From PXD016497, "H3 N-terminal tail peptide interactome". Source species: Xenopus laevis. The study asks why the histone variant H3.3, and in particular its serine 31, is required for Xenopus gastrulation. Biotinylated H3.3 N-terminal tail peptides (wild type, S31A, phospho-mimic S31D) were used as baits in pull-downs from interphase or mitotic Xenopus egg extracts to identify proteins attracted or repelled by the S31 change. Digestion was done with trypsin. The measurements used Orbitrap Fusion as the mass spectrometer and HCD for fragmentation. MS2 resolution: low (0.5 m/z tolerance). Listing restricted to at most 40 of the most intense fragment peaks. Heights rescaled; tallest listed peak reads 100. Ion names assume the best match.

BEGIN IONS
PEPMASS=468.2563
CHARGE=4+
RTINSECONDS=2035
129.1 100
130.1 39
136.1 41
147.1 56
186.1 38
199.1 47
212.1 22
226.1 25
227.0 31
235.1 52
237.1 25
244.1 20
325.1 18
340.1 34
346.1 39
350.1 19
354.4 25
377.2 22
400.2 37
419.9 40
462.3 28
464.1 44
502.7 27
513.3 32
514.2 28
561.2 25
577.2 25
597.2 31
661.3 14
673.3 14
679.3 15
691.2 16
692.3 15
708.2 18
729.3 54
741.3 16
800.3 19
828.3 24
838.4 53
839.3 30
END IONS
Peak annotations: 147.1: y1, 377.2: y3, 741.3: y6, 838.4: y7, 419.9: y7^2, 235.1: b2, 691.2: b6, 679.3: b12^2, 129.1: y1-18, 673.3: b6-18, 346.1: b6^2 or b3-18, 464.1: prec-18^4, 839.3: y7 M+1
Leading candidate: HPELVDKNVPNLHVMK
Certainty: firm
Elemental formula: C83H136N24O23S | Calculated monoisotopic mass: 1868.9931 Da | Error: +1.6 ppm | Bond coverage: 7 of 15 | Residues the ladder does not order: H1-P2, E3-D6, K7-V9, N11-L12, V14-M15